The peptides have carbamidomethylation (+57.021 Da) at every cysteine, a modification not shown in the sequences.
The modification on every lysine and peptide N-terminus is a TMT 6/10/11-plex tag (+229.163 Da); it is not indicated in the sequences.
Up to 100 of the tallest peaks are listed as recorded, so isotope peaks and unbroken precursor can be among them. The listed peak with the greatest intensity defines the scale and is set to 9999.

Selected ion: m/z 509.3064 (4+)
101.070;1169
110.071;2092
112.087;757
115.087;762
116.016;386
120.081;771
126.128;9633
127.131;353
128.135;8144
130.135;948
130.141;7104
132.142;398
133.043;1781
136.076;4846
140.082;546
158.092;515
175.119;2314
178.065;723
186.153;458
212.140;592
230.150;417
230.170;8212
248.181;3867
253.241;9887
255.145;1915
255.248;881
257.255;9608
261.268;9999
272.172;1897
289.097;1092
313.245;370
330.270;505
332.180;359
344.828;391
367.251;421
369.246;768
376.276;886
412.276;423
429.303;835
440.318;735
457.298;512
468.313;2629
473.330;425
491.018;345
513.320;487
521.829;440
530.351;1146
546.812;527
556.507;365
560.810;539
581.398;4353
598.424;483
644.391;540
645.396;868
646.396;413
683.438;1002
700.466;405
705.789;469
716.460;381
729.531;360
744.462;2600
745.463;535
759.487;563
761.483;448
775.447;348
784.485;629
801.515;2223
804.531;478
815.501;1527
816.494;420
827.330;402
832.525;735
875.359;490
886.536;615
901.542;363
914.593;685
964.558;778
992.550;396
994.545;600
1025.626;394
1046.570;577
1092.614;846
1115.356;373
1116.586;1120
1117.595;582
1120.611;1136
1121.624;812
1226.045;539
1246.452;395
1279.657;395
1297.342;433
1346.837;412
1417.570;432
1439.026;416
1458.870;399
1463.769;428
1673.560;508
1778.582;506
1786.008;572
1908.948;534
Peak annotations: tag reporter 126.128 | whole tag 230.170 | tag reporter 128.135 | tag reporter 130.141 | imm. Y 136.076 | b3-NH3 581.398 | b2-NH3 468.313 | b4-NH3 744.462 | y1 175.119 | y5 801.515 | y2-NH3 255.145 | y2 272.172 | imm. C(cam) 133.043 | b5-NH3 815.501 | imm. Q 101.070 | internal TAK 530.351 | b7 1120.611 | y4-NH3 683.438 | tag reporter 130.135 | a7 1092.614 | b7 iso1 1121.624 | a6 964.558 | imm. R-NH3 112.087 | b5 832.525 | y6 914.593 | y5-NH3 784.485 | b7²⁺ 560.810 | b4-NH3 iso1 745.463 | y1-NH3 158.092 | y7-NH3²⁺ 513.320 | b3 598.424 | a5 804.531 | b4 761.483 | y7²⁺ 521.829 | y4 700.466 | b6 992.550 | y7-NH3 1025.626 | tag reporter 127.131 | y11²⁺ 775.447
Interpretation: RVLYACQLTAKPR
Certainty: very high, 99%
Not ruled out: none in contention
Mods: only the fixed ones; Monoisotopic mass: 2033.1974 Da; Explained intensity: 54%; Backbone bonds with an ion: 10 of 12; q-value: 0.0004; Neutral mass: 2033.196 Da

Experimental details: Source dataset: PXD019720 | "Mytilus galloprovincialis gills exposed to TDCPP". The sample is from Mytilus galloprovincialis. Conditions of this sample: run type: fraction series; material: gills; mixed conditions: control, solvent control (acetone) and TDCPP 10 µg/L at 7 and 28 days; extract: high pH reversed-phase peptide fraction; fraction: fraction 8. Digestion enzyme: trypsin. Data were collected on LTQ Orbitrap Elite.